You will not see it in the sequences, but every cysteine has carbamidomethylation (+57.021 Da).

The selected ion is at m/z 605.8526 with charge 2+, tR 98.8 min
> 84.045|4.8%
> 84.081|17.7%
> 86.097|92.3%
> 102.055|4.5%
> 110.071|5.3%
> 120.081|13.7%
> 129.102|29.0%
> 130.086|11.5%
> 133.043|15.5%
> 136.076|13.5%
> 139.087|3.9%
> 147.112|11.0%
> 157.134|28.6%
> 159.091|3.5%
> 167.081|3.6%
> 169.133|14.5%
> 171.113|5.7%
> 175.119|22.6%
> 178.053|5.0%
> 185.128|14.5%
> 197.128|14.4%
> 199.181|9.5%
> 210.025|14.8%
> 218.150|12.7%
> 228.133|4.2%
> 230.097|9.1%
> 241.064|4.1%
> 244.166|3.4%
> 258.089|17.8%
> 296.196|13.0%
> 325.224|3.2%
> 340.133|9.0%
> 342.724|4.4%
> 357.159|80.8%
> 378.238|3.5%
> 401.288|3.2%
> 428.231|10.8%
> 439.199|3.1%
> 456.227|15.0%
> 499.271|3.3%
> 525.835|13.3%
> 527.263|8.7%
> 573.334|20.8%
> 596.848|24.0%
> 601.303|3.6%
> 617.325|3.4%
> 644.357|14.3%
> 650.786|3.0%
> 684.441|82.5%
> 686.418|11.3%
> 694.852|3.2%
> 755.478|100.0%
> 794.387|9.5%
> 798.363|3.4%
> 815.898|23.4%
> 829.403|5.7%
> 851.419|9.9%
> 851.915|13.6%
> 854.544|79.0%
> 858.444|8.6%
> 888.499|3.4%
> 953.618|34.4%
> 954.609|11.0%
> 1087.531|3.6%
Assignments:
mz,ion
175.119,y_1
684.441,y_6
342.724,y_6++
755.478,y_7
378.238,y_7++
854.544,y_8
953.618,y_9
525.835,y_10++
258.089,b_2
357.159,b_3
456.227,b_4
527.263,b_5
133.043,a_1
230.097,a_2
428.231,a_4
499.271,a_5
596.848,prec-H2O++
169.133,int PV-CO
171.113,int VA
197.128,int PV
296.196,int PVV
86.097,L/I immonium
Best candidate: CPVVAPLSVLR
How sure: firm, 99%
Modifications: only the fixed ones; Calculated monoisotopic mass: 1209.6904 Da; Intensity explained: 63%; Observed mass: 1209.691 Da

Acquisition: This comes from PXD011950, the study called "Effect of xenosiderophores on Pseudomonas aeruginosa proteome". Species: Pseudomonas aeruginosa PAO1. Sample details: strain: PAO1; material: cell lysate; medium: iron-starvation medium. The proteins were cleaved with trypsin. The peptides were measured on Q Exactive.